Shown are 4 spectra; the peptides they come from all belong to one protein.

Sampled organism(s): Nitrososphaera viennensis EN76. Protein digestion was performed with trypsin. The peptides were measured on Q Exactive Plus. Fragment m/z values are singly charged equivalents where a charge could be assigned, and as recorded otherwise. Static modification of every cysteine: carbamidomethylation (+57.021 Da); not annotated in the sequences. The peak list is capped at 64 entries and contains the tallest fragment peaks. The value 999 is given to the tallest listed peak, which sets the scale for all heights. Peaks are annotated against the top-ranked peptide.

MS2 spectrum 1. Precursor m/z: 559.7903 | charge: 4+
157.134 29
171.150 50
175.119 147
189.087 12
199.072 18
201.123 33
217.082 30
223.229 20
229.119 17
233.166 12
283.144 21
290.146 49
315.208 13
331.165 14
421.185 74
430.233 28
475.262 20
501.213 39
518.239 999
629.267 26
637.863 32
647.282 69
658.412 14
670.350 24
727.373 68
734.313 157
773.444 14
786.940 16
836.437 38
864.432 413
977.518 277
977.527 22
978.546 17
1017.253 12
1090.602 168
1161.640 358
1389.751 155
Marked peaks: {"y1": 175.119, "internal SE-28": 189.087, "internal SE-18": 199.072, "internal LS": 201.123, "internal SE": 217.082, "internal ID": 229.119, "y2": 290.146, "y3": 421.185, "y4-17": 501.213, "y4": 518.239, "y5-18": 629.267, "b12^2": 637.863, "y5": 647.282, "b6": 670.350, "b7": 727.373, "y6": 734.313, "a8": 836.437, "b8": 864.432, "b9": 977.518, "b10": 1090.602, "b11": 1161.640, "b13": 1389.751}
Possible identities:
  RDAVIDGHIIAIDLSEPMDR [near certain]

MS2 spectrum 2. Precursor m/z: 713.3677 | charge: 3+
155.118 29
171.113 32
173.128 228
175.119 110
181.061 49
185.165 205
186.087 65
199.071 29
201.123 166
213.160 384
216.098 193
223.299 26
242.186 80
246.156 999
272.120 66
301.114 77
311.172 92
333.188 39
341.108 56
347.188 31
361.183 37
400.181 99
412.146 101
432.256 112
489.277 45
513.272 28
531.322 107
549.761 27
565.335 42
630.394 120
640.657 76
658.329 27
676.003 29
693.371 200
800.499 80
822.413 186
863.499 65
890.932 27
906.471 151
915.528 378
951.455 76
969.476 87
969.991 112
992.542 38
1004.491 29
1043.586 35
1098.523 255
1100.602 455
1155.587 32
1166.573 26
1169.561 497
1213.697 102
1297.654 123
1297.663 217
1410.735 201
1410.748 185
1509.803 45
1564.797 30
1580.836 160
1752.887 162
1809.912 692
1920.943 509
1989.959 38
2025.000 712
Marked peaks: {"internal AV": 171.113, "a2": 173.128, "y1": 175.119, "internal VL-28": 185.165, "internal QG": 186.087, "b2": 201.123, "internal VL": 213.160, "internal SQ": 216.098, "internal LK": 242.186, "y2": 246.156, "internal GGDA": 301.114, "b3-18": 311.172, "y6^2": 347.188, "y3": 361.183, "y4": 489.277, "y9^2": 549.761, "y6": 693.371, "y7": 822.413, "y8": 951.455, "y19-17^2": 1004.491, "y9": 1098.523, "y10": 1169.561, "y11": 1297.654, "y12": 1410.735, "y13": 1509.803, "y14": 1580.836, "y16": 1752.887, "y17": 1809.912, "y18-17": 1920.943, "y19": 2025.000}
Possible identities:
  ISQGGDAVLKAFEEGFKDAR [near certain]

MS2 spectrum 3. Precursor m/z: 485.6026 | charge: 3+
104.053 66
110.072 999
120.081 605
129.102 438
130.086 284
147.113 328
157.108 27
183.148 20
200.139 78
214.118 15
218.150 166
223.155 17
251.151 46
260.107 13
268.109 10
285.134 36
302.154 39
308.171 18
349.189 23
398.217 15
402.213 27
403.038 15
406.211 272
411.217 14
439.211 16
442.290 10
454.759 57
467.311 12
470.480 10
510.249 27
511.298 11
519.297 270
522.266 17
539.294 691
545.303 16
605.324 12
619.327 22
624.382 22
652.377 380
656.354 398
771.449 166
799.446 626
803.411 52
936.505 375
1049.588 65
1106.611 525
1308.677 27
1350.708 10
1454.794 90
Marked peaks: {"imm M": 104.053, "imm H": 110.072, "imm F": 120.081, "y1-18": 129.102, "y1-17": 130.086, "y1": 147.113, "y2-18": 200.139, "y2": 218.150, "internal HL-28": 223.155, "internal HL": 251.151, "internal GMA": 260.107, "internal FH": 285.134, "internal LGM": 302.154, "internal HLG": 308.171, "y3": 349.189, "internal IFH": 398.217, "y7^2": 402.213, "y4": 406.211, "internal HLGM": 439.211, "a5": 511.298, "y5": 519.297, "b5-17": 522.266, "b5": 539.294, "b11^2": 619.327, "a6": 624.382, "b6": 652.377, "y6": 656.354, "a7": 771.449, "b7": 799.446, "b8": 936.505, "b9": 1049.588, "b10": 1106.611, "b12": 1308.677, "precursor": 1454.794}
Possible identities:
  RPLGDIFHLGMAK [near certain]

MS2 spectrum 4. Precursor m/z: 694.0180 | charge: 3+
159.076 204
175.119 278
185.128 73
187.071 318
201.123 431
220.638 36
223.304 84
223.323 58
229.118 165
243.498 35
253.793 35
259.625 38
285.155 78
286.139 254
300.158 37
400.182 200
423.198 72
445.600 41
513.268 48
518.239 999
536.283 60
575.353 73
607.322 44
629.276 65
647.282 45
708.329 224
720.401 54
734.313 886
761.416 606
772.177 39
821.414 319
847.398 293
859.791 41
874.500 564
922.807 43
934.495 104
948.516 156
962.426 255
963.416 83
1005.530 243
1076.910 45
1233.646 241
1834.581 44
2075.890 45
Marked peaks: {"a2": 159.076, "y1": 175.119, "internal IA": 185.128, "b2": 187.071, "internal LS": 201.123, "internal ID": 229.118, "y4^2": 259.625, "b3": 286.139, "internal IDGH": 423.198, "y4": 518.239, "y5-18": 629.276, "y5": 647.282, "b7": 708.329, "y6": 734.313, "b8": 821.414, "y7": 847.398, "b9": 934.495, "y8": 962.426, "b10": 1005.530, "b12": 1233.646}
Possible identities:
  DAVIDGHIIAIDLSEPMDR [near certain]

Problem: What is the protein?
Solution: Uncharacterized protein (NVIE_013660, A0A060HJZ5).

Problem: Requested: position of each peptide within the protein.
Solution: RDAVIDGHIIAIDLSEPMDR (145-164), DAVIDGHIIAIDLSEPMDR (146-164), ISQGGDAVLKAFEEGFKDAR (193-212), RPLGDIFHLGMAK (256-268).

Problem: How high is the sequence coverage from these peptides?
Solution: The peptides include 53 of the 376 residues of the protein (14%).